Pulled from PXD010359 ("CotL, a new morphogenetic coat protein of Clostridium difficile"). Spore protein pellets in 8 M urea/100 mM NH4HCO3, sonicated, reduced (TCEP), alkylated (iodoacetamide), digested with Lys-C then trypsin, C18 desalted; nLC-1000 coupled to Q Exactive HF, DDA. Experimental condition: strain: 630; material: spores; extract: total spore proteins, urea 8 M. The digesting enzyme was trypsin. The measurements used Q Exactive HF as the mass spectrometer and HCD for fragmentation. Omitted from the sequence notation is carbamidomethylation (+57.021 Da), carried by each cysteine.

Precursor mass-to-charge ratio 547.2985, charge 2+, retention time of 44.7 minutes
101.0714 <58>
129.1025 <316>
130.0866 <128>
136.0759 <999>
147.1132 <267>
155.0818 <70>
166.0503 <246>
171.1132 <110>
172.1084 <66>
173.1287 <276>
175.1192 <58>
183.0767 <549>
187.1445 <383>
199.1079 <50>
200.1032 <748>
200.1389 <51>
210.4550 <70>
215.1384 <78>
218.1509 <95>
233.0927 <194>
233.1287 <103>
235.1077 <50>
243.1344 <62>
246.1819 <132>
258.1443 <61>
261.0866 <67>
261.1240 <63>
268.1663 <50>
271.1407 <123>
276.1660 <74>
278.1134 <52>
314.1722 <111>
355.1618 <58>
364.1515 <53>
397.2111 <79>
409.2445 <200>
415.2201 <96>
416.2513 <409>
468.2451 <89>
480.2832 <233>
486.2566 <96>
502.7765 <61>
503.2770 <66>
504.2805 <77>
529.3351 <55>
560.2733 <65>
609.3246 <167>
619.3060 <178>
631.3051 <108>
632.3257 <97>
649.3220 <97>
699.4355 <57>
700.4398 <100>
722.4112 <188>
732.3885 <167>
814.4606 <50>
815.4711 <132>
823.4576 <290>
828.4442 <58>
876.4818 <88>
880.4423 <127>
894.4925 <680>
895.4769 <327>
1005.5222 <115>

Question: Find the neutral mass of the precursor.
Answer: Applying (m/z − 1.00728) × 2 yields 1092.582 Da.

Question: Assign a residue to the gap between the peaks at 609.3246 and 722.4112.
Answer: The gap amounts to 113.0866; the matching residue is leucine or isoleucine (L/I) at residue mass 113.0841.

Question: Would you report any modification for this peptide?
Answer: Modifications to report: none.

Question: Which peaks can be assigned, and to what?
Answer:
| m/z | ion |
|---|---|
| 147.1132 | y1 |
| 246.1819 | y2 |
| 409.2445 | y3 |
| 480.2832 | y4 |
| 609.3246 | y5 |
| 722.4112 | y6 |
| 823.4576 | y7 |
| 894.4925 | y8 |
| 200.1032 | b2 |
| 271.1407 | b3 |
| 129.1025 | y1-H2O |
| 130.0866 | y1-NH3 |
| 876.4818 | y8-H2O |
| 1005.5222 | y9-NH3 |
| 502.7765 | y9-H2O++ |
| 183.0767 | b2-NH3 |
| 355.1618 | b4-NH3 |
| 468.2451 | b5-NH3 |
| 172.1084 | a2 |
| 187.1445 | TL-CO internal |
| 215.1384 | TL internal |
| 235.1077 | AY internal |
| 243.1344 | LE internal |
| 314.1722 | LEA internal |
| 364.1515 | EAY internal |
| 415.2201 | ATLE internal |
| 101.0714 | imm Q |
| 136.0759 | imm Y |
| 503.2770 | y9-H2O++ isotope |

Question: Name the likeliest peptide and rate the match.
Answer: AQATLEAYVK (99%)

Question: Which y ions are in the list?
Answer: y1, y2, y3, y4, y5, y6, y7 and y8.

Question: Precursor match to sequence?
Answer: The error is +0.8 ppm relative to the theoretical m/z of 547.2980.

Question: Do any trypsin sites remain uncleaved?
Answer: No missed cleavages.

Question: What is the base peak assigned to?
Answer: The peak at m/z 136.0759 belongs to imm Y, i.e. the immonium ion of tyrosine.